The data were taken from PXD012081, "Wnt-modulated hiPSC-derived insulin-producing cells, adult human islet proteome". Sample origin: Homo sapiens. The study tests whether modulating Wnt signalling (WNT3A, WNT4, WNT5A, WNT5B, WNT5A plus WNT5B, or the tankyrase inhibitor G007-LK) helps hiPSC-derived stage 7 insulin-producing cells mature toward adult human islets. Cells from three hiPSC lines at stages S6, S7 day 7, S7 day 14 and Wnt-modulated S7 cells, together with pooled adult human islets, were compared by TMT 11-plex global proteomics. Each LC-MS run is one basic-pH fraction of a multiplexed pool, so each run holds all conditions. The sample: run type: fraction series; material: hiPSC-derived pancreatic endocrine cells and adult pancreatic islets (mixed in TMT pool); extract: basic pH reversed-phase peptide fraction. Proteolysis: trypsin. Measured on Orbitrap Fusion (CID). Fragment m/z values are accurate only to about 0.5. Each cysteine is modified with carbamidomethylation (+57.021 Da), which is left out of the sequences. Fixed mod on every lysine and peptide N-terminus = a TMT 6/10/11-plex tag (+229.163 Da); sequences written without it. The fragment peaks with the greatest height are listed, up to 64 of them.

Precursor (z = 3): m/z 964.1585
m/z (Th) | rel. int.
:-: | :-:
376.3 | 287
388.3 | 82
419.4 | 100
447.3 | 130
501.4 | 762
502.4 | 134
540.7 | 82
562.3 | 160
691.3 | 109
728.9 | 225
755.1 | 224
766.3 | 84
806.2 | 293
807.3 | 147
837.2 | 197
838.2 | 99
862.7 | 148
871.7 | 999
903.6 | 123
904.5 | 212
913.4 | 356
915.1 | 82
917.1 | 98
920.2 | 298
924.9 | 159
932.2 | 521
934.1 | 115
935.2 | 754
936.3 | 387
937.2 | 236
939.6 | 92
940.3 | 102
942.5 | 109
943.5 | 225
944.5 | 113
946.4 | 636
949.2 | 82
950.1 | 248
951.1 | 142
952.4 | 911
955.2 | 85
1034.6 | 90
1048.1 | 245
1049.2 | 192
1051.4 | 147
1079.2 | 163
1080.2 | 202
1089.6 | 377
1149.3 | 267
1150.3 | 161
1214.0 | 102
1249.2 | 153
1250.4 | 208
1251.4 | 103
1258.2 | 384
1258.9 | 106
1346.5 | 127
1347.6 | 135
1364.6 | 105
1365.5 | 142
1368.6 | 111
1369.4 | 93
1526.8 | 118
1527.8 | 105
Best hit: GTLPPAALESSDSANTTIEDEDAK 99%
PTMs: only the fixed ones
Calculated monoisotopic mass: 2889.4497 Da
Error: +1.4 ppm
Share of listed intensity explained: 51%
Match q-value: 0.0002
Species: Homo sapiens
Precursor neutral mass: 2889.454 Da
Residues the ladder does not order: G1-L3, P4-A6, L8-E9, S10-D12, S13-A14
Labelled peaks:
y2 447.3
b3 501.4
b3 13C 502.4
y3 562.3
y4 691.3
b6 766.3
y5 806.2
y5 13C 807.3
b7 837.2
b7 13C 838.2
b16 2+ 871.7
y6-H2O 917.1
b8-H2O 932.2
y6 935.2
y6 13C 936.3
y7 1048.1
y7 13C 1049.2
b9 1079.2
y8 1149.3
y8 13C 1150.3
y9 1250.4
y9 13C 1251.4
b23 2+ 1258.2
y10-H2O 1346.5
y10 1364.6
b12 1368.6
b14 1526.8
b14 13C 1527.8